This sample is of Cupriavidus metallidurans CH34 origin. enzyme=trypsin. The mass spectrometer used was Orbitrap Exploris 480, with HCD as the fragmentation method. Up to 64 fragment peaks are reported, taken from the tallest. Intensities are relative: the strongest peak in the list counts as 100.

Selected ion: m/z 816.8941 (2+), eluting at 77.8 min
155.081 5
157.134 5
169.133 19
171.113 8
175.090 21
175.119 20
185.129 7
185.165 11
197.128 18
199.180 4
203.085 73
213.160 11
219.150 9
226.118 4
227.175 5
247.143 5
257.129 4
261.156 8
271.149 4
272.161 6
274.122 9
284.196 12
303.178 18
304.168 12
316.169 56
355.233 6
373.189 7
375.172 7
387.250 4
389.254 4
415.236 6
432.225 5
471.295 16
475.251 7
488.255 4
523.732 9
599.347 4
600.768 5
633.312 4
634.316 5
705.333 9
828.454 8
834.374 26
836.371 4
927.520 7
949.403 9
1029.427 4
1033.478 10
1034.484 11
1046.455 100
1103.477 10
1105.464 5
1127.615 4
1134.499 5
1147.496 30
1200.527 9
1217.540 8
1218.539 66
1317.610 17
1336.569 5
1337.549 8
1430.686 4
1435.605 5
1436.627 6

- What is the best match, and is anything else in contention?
  MALVATPDEC[Carbamidomethyl]LEGAR, 0.90

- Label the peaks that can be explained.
  175.119 y1 +R | 303.178 y3 +GA | 705.333 y6 +C[Carbamidomethyl]LE | 834.374 y7 +E | 949.403 y8 +D | 1046.455 y9 +P | 523.732 y9++ | 1147.496 y10 +T | 1218.539 y11 +A | 1317.610 y12 +V | 1430.686 y13 +L | 203.085 b2 +MA | 316.169 b3 +L | 415.236 b4 +V | 1029.427 y9-NH3 | 1200.527 y11-H2O | 600.768 y11-H2O++ | 175.090 a2 | 157.134 AL-CO internal | 171.113 VA internal | 185.129 AL internal | 185.165 LV-CO internal | 213.160 LV internal | 272.161 VAT internal | 274.122 C[Carbamidomethyl]L internal | 284.196 ALV internal | 355.233 ALVA internal

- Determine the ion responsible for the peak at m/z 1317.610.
  That peak, m/z 1317.610, is y12: the last 12 residues (VATPDECLEGAR), charge 1+.

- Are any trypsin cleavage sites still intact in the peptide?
  No site was missed.